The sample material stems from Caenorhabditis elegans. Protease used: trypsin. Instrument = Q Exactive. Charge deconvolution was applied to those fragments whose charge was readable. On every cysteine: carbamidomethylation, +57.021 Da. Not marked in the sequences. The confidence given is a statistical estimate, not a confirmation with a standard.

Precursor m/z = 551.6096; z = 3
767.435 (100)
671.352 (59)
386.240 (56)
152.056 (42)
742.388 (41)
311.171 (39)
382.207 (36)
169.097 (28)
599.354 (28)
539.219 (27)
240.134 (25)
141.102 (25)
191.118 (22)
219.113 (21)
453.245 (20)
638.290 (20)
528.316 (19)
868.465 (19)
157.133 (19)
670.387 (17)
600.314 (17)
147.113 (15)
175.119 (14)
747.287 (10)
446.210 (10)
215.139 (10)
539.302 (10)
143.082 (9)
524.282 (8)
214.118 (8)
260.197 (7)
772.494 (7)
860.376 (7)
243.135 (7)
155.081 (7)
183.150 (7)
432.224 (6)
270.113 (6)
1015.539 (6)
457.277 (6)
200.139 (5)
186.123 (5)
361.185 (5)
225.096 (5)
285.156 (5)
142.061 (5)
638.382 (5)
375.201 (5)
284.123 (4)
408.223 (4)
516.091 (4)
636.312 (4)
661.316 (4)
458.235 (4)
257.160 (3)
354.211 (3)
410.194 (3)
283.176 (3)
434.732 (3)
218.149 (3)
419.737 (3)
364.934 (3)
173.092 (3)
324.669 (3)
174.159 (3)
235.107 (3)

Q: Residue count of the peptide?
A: Length: 14 residues.

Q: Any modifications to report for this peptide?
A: No reportable modification.

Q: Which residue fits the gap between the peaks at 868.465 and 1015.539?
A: Observed 147.074, residue mass 147.068, matched to phenylalanine (F).

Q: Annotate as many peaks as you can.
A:
ion	m/z
y1+	175.12
b2+	225.10
b5++	270.11
y5-NH3++	311.17
y6-H2O++	375.20
y7++	434.73
b5+	539.22
y4+	539.30
b6+	638.29
y5+	638.38
y7+	868.47
y8+	1015.54

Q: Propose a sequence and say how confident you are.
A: HSANEVFTEVNHLR 0.99

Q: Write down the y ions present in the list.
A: y1, y4, y5, y7 and y8.

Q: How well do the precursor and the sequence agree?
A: The m/z should be 551.6095 in theory, so the error is +0.2 ppm.